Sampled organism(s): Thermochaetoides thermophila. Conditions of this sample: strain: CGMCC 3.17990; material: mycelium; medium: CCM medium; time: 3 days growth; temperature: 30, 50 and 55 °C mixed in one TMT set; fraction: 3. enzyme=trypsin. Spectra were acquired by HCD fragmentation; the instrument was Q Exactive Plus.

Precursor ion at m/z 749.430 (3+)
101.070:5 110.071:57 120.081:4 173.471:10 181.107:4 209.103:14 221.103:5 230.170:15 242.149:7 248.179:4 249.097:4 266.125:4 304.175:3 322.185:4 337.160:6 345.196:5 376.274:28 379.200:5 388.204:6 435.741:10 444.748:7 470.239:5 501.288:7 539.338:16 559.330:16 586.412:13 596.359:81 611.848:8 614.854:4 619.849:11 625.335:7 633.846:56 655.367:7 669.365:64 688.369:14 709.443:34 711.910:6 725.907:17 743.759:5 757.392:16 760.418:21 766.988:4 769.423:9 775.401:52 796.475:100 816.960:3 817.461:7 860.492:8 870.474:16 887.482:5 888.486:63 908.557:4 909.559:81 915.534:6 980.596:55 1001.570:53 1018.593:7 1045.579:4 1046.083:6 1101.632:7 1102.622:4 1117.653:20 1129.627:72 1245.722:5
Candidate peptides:
1. (+229.16)-DTLESIIQHAISIGYK(+229.16) (99%)
Modified residues: a TMT 6/10/11-plex tag on the N-terminus and a TMT 6/10/11-plex tag on K16; Intensity explained: 86%; Bonds covered: 14 of 15; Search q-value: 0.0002; Organism: Chaetomium thermophilum; Precursor neutral mass: 2245.268 Da
Assigned peaks: 376.274 y1 +K(+229.16) | 539.338 y2 +Y | 596.359 y3 +G | 709.443 y4 +I | 796.475 y5 +S | 909.559 y6 +I | 980.596 y7 +A | 1117.653 y8 +H | 1245.722 y9 +Q | 345.196 b1 +(+229.16)-D | 559.330 b3 +TL | 688.369 b4 +E | 775.401 b5 +S | 888.486 b6 +I | 1001.570 b7 +I | 1129.627 b8 +Q | 633.846 b9++ +H | 669.365 b10++ +A | 725.907 b11++ +I | 769.423 b12++ +S | 757.392 b5-H2O | 870.474 b6-H2O | 625.335 b9-NH3++ | 760.418 b12-H2O++ | 816.960 b13-H2O++ | 860.492 a6 | 1101.632 a8 | 743.759 precursor-NH3+++ | 181.107 internal HA-CO | 209.103 internal HA | 242.149 internal IQ | 266.125 internal QH | 322.185 internal HAI | 337.160 internal QHA | 101.070 Imm-Q | 110.071 Imm-H | 230.170 intact tag